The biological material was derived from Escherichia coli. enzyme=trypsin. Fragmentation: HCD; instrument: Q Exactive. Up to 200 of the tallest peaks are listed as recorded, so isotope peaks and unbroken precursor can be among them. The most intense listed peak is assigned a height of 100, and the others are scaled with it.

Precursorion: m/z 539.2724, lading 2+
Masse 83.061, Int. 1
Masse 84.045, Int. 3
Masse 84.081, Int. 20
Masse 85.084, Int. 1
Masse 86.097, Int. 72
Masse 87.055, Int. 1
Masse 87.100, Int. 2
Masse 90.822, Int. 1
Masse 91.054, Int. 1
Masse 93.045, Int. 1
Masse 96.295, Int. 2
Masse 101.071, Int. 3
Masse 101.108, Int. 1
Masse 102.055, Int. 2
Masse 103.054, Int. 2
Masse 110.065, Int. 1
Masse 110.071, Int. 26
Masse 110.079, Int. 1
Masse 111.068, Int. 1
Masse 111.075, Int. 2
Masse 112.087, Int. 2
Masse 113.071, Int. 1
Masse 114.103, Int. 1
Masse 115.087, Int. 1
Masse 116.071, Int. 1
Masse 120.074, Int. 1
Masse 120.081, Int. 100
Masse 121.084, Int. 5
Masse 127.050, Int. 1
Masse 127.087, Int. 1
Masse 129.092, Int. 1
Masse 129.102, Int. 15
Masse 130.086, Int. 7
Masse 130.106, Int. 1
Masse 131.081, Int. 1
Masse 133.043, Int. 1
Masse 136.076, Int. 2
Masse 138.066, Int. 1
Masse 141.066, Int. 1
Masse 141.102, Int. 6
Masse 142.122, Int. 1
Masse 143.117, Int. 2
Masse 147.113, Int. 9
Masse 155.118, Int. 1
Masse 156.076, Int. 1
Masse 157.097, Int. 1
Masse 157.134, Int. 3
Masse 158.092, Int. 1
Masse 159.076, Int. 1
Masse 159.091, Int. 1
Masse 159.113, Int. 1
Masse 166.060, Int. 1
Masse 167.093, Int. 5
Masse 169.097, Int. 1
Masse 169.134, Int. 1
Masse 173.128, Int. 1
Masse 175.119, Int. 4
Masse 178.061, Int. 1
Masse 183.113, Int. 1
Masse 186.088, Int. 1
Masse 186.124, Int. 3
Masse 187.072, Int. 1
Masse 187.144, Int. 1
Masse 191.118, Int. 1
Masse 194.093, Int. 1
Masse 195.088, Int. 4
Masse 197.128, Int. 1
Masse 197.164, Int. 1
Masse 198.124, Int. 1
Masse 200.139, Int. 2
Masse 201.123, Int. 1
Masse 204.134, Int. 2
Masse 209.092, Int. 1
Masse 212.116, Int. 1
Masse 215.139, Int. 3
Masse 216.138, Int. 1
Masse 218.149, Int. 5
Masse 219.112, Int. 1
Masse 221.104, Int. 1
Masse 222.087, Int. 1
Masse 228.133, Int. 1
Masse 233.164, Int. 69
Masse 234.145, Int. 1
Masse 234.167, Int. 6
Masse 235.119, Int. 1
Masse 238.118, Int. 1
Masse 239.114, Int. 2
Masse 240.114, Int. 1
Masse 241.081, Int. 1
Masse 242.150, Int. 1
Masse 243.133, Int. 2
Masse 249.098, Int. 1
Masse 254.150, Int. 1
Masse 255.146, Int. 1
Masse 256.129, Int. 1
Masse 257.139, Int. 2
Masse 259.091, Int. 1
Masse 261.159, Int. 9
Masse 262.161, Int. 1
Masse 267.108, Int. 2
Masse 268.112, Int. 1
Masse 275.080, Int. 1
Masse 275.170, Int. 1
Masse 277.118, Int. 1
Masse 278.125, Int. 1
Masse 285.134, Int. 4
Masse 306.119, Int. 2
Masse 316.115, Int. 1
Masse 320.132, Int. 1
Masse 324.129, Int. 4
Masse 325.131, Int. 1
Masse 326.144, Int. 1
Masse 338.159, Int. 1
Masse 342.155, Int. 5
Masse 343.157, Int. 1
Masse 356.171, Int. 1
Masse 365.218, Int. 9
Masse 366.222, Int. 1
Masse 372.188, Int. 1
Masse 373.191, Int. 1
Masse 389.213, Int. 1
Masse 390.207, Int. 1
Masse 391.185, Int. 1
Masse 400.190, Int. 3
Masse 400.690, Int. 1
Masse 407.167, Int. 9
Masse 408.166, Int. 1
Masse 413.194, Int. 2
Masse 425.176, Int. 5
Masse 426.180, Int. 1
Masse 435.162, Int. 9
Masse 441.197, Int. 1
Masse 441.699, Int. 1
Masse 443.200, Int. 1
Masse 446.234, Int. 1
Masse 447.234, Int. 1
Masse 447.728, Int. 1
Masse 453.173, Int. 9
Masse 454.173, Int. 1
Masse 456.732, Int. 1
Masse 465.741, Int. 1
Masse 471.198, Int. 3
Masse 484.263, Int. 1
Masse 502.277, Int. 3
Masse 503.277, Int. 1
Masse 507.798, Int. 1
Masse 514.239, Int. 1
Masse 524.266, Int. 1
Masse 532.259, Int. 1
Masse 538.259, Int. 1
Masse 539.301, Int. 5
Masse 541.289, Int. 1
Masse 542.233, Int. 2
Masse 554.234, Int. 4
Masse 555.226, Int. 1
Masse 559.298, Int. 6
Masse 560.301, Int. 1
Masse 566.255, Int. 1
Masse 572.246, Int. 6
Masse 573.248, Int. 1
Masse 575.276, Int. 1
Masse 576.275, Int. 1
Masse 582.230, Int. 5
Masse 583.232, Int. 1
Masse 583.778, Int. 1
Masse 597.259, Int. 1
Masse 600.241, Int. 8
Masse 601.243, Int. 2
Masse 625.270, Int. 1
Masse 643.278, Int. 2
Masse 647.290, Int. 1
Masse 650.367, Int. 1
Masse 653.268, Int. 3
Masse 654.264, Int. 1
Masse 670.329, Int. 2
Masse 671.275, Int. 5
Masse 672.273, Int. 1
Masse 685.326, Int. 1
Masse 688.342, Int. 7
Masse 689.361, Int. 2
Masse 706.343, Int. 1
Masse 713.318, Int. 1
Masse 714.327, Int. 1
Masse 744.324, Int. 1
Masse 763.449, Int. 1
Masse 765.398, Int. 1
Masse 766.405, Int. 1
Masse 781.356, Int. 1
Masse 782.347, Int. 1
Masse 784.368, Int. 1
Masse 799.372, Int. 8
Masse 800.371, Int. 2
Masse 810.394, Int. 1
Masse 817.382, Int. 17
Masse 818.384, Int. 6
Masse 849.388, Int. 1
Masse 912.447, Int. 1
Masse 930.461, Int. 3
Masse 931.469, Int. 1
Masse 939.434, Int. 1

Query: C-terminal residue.
Lysine (K)

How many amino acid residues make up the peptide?
Peptide length = 9 residues.

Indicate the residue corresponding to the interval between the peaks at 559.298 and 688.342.
The distance between the peaks is 129.044, which fits the residue mass of glutamate (E), 129.043.

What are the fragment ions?
ion	m/z
y1 +K	147.113
y2 +A	218.149
y3 +F	365.218
y4 +H	502.277
y5 +G	559.298
y6 +E	688.342
y7 +E	817.382
y8 +I	930.461
y8++	465.741
b2 +FI	261.159
b6	713.318
y1-H2O	129.102
y1-NH3	130.086
y2-H2O	200.139
y2-NH3	201.123
y4-H2O	484.263
y6-H2O	670.329
y7-H2O	799.372
y7-H2O++	400.190
y8-H2O++	456.732
b3-H2O	372.188
a2	233.164
a6	685.326
internal EG-CO	159.076
internal GH-CO	167.093
internal EG	187.072
internal FA-CO	191.118
internal GH	195.088
internal IE-CO	215.139
internal FA	219.112
internal EE-H2O	241.081
internal IE	243.133
internal HF-CO	257.139
internal EE	259.091
internal HF	285.134
internal EGH-H2O	306.119
internal EEG	316.115
internal EGH	324.129
internal GHF	342.155
internal HFA	356.171
internal GHFA	413.194
internal EEGH	453.173
internal EGHF	471.198
E-H2O immonium	84.045
K-NH3 immonium	84.081
L/I immonium	86.097
K immonium	101.108
E immonium	102.055
H immonium	110.071
F immonium	120.081
K-NH3 immonium 13C	85.084
L/I immonium 13C	87.100
H immonium 13C	111.075
F immonium 13C	121.084
y1-H2O 13C	130.106
a2 13C	234.167
b2 13C	262.161
internal EGH 13C	325.131
internal GHF 13C	343.157
y3 13C	366.222
y7-H2O++ 13C	400.690
internal EEGH 13C	454.173
y4 13C	503.277
y5 13C	560.301
b6 13C	714.327
y7-H2O 13C	800.371
y7 13C	818.384
y8 13C	931.469

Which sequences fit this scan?
* FIEEGHFAK (secure)

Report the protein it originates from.
Carbamate kinase-like protein YqeA (yqeA, Q46807), residues 258 to 266.

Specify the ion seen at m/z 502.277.
m/z 502.277, ion y4, the last 4 residues (HFAK), charge 1+.